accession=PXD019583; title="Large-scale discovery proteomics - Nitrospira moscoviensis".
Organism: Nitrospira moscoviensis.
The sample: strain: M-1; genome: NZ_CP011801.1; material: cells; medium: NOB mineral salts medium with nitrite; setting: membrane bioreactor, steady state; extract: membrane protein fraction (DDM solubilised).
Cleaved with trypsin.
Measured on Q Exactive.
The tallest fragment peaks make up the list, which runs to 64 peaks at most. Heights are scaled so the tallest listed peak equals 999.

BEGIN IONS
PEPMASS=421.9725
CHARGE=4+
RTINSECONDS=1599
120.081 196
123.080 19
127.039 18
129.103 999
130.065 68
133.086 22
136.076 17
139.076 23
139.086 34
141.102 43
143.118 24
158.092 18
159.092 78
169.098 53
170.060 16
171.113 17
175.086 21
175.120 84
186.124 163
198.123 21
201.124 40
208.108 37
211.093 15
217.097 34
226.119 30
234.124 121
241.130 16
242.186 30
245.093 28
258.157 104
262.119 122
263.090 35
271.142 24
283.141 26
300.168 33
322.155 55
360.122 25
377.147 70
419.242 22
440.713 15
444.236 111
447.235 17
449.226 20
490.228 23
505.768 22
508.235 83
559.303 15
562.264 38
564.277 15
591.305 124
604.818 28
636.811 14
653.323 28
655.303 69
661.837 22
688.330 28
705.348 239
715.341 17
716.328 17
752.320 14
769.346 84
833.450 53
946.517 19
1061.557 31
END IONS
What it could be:
1. IGKNFDLKNFWM(+15.99)R: very high, 99%
PTMs: oxidation on M12
Calculated mass: 1683.8555 Da
Precursor mass error: +3.2 ppm
Backbone bonds with an ion: 9 of 12
Source protein: Alginate export domain-containing protein (NITMOv2_4425, A0A0K2GIM6)
Location: 68-80
Stretches of unproven order: I1-G2, K3-N4, F5-D6
Fragment ions:
120.08 → Imm-F
141.10 → b3-H2O 2+
143.12 → a2
158.09 → y1-NH3
159.09 → Imm-W
171.11 → b2
175.12 → y1
198.12 → b4-H2O 2+
258.16 → y2-CH4SO
300.17 → int. GKN
322.16 → y2
377.15 → int. NFD
440.71 → y6-NH3 2+
444.24 → y3-CH4SO
447.24 → int. GKNF
449.23 → y6 2+
490.23 → y3-H2O
505.77 → y7 2+
508.24 → y3
591.31 → y4-CH4SO
604.82 → y9-CH4SO 2+
636.81 → y9 2+
655.30 → y4
705.35 → y5-CH4SO
752.32 → y5-NH3
769.35 → y5
1061.56 → y8-CH4SO